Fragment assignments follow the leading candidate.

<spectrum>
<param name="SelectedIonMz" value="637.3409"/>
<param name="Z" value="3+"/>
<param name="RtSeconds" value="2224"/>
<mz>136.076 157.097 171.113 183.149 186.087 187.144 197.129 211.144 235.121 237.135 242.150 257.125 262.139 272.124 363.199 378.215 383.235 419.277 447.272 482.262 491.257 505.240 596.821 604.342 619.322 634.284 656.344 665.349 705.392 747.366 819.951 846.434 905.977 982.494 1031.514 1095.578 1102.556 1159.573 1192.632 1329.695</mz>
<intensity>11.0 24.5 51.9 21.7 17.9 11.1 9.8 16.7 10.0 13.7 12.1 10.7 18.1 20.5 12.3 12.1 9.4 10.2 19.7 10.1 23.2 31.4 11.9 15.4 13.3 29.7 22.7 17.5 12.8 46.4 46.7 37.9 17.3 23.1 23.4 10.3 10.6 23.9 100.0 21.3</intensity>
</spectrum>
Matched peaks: 363.20 = y3; 491.26 = y4; 604.34 = y5; 705.39 = y6; 982.49 = y9; 1095.58 = y10; 1192.63 = y11; 596.82 = y11++; 1329.70 = y12; 665.35 = y12++; 819.95 = y15++; 905.98 = y17++; 157.10 = b2; 272.12 = b3; 482.26 = b5; 656.34 = y12-H2O++; 171.11 = internal LG; 183.15 = internal PI-CO; 211.14 = internal PI; 235.12 = internal HP; 237.14 = internal VH; 242.15 = internal LQ; 447.27 = internal PIVH; 136.08 = Imm-Y
Best hit: VGDPIVHPLGGYTLQTSR
Reliability: 0.99
PTMs: none
Monoisotopic mass: 1909.0058 Da
Precursor mass error: -2.6 ppm
Explained intensity: 63%
Protein: Lipoprotein (MXAN_1981, Q1DAV7)
Residues: 469-486
Taxon: Myxococcus xanthus
Measured neutral mass: 1909.001 Da

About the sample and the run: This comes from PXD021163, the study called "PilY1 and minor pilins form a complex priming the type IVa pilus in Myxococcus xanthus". The sample comes from Myxococcus xanthus DK 1622. Sample details: strain: DK1622 derivative. Proteins were cut into peptides with trypsin. Acquisition was done on Q Exactive.